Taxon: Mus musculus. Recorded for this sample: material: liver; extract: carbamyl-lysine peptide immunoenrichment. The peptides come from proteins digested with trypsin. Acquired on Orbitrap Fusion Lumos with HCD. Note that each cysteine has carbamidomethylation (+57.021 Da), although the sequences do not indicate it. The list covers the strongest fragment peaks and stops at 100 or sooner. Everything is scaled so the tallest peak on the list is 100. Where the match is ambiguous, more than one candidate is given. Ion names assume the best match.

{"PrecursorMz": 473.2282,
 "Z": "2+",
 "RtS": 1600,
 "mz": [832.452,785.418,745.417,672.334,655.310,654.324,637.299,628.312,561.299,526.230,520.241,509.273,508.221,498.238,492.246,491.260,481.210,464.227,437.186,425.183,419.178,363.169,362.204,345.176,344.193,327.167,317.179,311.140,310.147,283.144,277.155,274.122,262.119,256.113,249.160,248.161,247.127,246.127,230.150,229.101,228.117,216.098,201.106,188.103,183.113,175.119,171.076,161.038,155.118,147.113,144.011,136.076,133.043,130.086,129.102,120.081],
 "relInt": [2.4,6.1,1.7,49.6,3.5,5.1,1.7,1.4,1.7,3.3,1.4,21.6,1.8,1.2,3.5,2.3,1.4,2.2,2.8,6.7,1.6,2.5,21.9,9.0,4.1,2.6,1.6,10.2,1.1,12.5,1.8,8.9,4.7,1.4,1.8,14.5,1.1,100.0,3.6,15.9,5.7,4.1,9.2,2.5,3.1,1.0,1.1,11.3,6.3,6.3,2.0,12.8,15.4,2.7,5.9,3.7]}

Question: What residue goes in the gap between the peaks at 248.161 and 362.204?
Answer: The gap amounts to 114.043; the matching residue is asparagine (N) at residue mass 114.043.

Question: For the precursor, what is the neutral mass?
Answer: By the relation M = (m/z − 1.00728) × 2, M is 944.442 Da.

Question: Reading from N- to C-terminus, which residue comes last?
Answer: Lysine, K.

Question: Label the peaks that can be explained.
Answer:
120.08,imm. F
129.10,y1-H2O
130.09,y1-NH3
133.04,a1
136.08,imm. Y
147.11,y1
188.10,internal NT-CO
216.10,internal NT
230.15,y2-H2O
246.13,a2
248.16,y2
249.16,internal IY-CO
256.11,b2-H2O
262.12,internal FN
274.12,b2
277.16,internal IY
283.14,internal YF-CO
311.14,internal YF
344.19,y3-H2O
345.18,y3-NH3
362.20,y3
363.17,internal FNT
419.18,b3-H2O
425.18,internal YFN
437.19,b3
464.23,precursor-H2O++
491.26,y4-H2O
492.25,y4-NH3
509.27,y4
526.23,internal YFNT
654.32,y5-H2O
655.31,y5-NH3
672.33,y5
785.42,y6

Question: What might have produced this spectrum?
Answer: CIYFNTK [confident, 99%]

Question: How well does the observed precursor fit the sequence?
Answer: The calculated m/z is 473.2286, so the error is -0.8 ppm.

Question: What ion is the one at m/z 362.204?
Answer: The peak at m/z 362.204 is assigned to y3, which represents the last 3 residues (NTK), charge 1+.